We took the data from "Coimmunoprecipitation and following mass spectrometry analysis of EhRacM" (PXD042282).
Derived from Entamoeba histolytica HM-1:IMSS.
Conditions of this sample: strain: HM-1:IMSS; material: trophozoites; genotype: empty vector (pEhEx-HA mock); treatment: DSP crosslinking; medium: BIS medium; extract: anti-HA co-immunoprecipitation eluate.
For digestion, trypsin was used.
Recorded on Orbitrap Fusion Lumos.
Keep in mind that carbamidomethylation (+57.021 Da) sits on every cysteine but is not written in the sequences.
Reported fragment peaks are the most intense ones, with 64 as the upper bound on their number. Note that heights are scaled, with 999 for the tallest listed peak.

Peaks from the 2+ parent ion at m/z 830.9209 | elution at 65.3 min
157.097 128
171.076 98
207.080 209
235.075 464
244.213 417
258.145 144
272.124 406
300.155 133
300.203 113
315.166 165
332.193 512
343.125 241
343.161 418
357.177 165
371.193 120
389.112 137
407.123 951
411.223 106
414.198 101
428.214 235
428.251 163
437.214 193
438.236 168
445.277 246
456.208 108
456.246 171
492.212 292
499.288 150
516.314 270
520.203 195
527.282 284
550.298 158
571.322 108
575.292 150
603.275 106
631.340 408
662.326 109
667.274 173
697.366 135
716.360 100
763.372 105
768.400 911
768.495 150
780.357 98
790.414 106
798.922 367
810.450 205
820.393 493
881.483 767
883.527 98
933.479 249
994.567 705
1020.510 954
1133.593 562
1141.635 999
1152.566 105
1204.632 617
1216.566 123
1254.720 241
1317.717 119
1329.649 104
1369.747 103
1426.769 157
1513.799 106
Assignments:
- b2-CH4SO, 171.076
- a2, 207.080
- b2, 235.075
- y2-NH3, 258.145
- DAI internal, 300.155
- y3-NH3, 315.166
- y3, 332.193
- b4-CH4SO, 343.125
- DAIG internal, 357.177
- b4-H2O, 389.112
- b4, 407.123
- y4-NH3, 428.251
- LHDA internal, 437.214
- y4, 445.277
- b5-CH4SO, 456.208
- a5, 492.212
- y5-NH3, 499.288
- y5, 516.314
- b5, 520.203
- y10++, 571.322
- b6-CH4SO, 603.275
- y6, 631.340
- b6, 667.274
- b7-CH4SO, 716.360
- y7, 768.400
- b7, 780.357
- prec-CH4SO++, 798.922
- y8, 881.483
- y9, 994.567
- y10, 1141.635
- b11-CH4SO, 1152.566
- b11, 1216.566
- y11, 1254.720
- b12, 1329.649
- y12, 1369.747
- y13, 1426.769
- y14, 1513.799
Match: M[+15.9949]SGDIFLLHDAIGQK
Assignment confidence: 0.99
Molecular formula: C73H117N19O23S; Calculated mass: 1659.8290 Da; Precursor mass error: -1.1 ppm; Intensity explained: 60%; Backbone bonds with an ion: 12 of 14; Measured neutral mass: 1659.827 Da; Order not shown by the fragments: G13-K15